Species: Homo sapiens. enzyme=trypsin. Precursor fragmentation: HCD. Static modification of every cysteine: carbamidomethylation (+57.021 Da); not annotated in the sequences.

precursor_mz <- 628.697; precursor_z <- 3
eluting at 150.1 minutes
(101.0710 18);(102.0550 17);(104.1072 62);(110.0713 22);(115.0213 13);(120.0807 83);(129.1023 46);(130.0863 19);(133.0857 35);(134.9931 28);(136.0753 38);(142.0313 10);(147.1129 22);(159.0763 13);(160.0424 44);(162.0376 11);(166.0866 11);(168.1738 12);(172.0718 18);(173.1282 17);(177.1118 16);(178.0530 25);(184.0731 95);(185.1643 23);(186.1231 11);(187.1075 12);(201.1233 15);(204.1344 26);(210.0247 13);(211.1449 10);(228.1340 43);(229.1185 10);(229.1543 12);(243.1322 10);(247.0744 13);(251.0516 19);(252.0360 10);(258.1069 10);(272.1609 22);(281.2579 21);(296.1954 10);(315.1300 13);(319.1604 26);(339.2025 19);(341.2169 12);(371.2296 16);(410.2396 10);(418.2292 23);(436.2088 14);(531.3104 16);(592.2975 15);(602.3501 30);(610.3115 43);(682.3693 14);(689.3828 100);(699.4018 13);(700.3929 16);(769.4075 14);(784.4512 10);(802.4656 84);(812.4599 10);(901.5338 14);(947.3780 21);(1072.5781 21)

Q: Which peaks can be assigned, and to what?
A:
147.1129: y(1)
204.1344: y(2)
319.1604: y(3)
418.2292: y(4)
531.3104: y(5)
602.3501: y(6)
689.3828: y(7)
802.4656: y(8)
901.5338: y(9)
228.1340: b(2)
341.2169: b(3)
699.4018: b(7)
129.1023: y(1)-H2O
130.0863: y(1)-NH3
186.1231: y(2)-H2O
187.1075: y(2)-NH3
784.4512: y(8)-H2O
410.2396: b(4)-H2O
682.3693: b(7)-NH3
272.1609: int LSA
371.2296: int VISA

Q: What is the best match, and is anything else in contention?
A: INLSLSALGNVISALVDGK [99%]

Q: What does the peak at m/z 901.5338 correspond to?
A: m/z 901.5338 is identified as y(9), representing the last 9 residues (VISALVDGK), charge 1+.